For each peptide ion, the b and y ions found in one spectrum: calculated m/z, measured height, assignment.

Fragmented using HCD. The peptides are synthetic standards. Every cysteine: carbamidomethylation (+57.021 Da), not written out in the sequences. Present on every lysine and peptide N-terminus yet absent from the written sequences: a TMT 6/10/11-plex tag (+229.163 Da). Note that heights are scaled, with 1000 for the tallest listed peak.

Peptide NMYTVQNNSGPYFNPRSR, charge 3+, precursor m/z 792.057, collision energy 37
175.119 <450> [y1] 258.156 <250> [y4 2+] 262.151 <190> [y2] 344.213 <360> [b1]
388.712 <80> [y6 2+] 475.254 <450> [b2] 515.305 <150> [y4] 518.770 <230> [y8 2+]
547.281 <170> [y9 2+] 590.797 <140> [y10 2+] 629.348 <70> [y5] 638.317 <680> [b3]
647.818 <160> [y11 2+] 704.839 <140> [y12 2+] 739.365 <1000> [b4] 768.869 <90> [y13 2+]
776.416 <90> [y6] 818.403 <120> [y14 2+] 838.433 <610> [b5] 868.927 <100> [y15 2+]
939.480 <70> [y7] 950.458 <80> [y16 2+] 966.492 <310> [b6] 1015.979 <100> [y17 2+]
1036.532 <120> [y8] 1080.535 <100> [b7] 1093.554 <110> [y9] 1194.578 <70> [b8]

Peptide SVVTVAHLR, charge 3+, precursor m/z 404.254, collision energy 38
175.119 <360> [y1] 213.135 <210> [y3 2+] 248.653 <90> [y4 2+] 288.203 <230> [y2]
298.187 <20> [y5 2+] 317.202 <430> [b1] 416.271 <1000> [b2] 425.262 <320> [y3]
496.299 <640> [y4] 515.339 <630> [b3] 595.367 <240> [y5] 616.387 <350> [b4]
696.415 <180> [y6] 715.455 <40> [b5] 786.492 <20> [b6] 795.484 <20> [y7]

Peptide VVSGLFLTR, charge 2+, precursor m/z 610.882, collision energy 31
175.119 <580> [y1] 329.239 <440> [b1] 428.307 <220> [b2] 515.339 <130> [b3]
536.319 <50> [y4] 572.361 <140> [b4] 685.445 <590> [b5] 706.425 <150> [y6]
793.457 <470> [y7] 832.513 <800> [b6] 892.525 <1000> [y8] 945.597 <410> [b7]
1046.645 <380> [b8]

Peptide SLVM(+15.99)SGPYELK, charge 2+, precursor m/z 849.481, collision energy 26
317.202 <400> [b1] 376.276 <700> [y1] 430.286 <710> [b2] 489.360 <660> [y2]
529.355 <1000> [b3] 618.402 <150> [y3] 676.390 <350> [b4] 763.422 <280> [b5]
781.466 <80> [y4] 820.444 <300> [b6] 878.518 <490> [y5] 935.540 <610> [y6]
1022.572 <560> [y7] 1080.560 <110> [b8] 1169.607 <440> [y8] 1209.602 <330> [b9]
1268.676 <230> [y9] 1322.686 <260> [b10] 1381.760 <130> [y10]